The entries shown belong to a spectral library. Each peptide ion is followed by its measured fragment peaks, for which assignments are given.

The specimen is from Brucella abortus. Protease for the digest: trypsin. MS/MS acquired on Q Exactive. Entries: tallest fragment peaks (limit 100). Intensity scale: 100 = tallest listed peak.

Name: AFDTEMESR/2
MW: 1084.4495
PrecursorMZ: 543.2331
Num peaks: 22
120.081 74 imm. F
129.103 56
136.076 8
147.113 8
175.119 9 y1
186.125 24
191.119 59 a2
210.938 27
219.114 7 b2
262.150 20 y2
263.104 6 int. FD
391.198 8 y3
522.235 18 y4
533.256 6
534.283 9
644.289 6
651.275 11 y5
670.365 100
752.327 33 y6
849.339 18 y7-H2O
855.476 8
867.354 74 y7
Posterior probability: 0.99

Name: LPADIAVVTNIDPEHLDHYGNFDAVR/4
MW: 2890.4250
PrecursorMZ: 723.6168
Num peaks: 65
120.081 12 imm. F
136.076 13 imm. Y
141.104 4 int. PA-CO
147.101 7
159.092 5
169.097 5 int. PA
175.119 13 y1
183.149 6 a2
201.124 7 int. VT
210.878 19
211.146 4 b2
216.098 13 int. TN
232.139 4
235.144 4
243.134 4
284.129 36
300.155 7 int. ADI
318.148 7
345.226 21 y3
364.161 4 int. PEH
366.174 4
369.213 6 a4
397.211 24 b4
455.230 4
468.246 18 int. PADIA
526.263 4
547.281 4
557.264 13 y14(3+)
567.316 22 int. PADIAV
581.331 15 b6
592.274 8 int. PEHLD
655.354 16
666.384 7
671.650 4
680.396 18 b7
703.334 25
774.385 31
778.386 28 y7
779.482 5 b8
835.393 73 y14(2+)
835.893 100 y14(2+) 13C
887.457 23
892.906 20 y15(2+)
917.426 6
941.450 15 y8
949.442 12 y16(2+)
954.431 4
958.497 14
995.563 5
997.947 5 y17-NH3(2+)
1006.472 6 y17(2+)
1006.977 15 y17(2+) 13C
1007.461 12
1056.986 14 y18(2+)
1057.500 23
1059.531 14
1078.520 29 y9
1079.503 7
1106.523 5 y19(2+)
1193.536 12 y10
1206.609 8
1306.605 7 y11
1307.632 5
1325.538 5
1670.755 5
Posterior probability: 0.99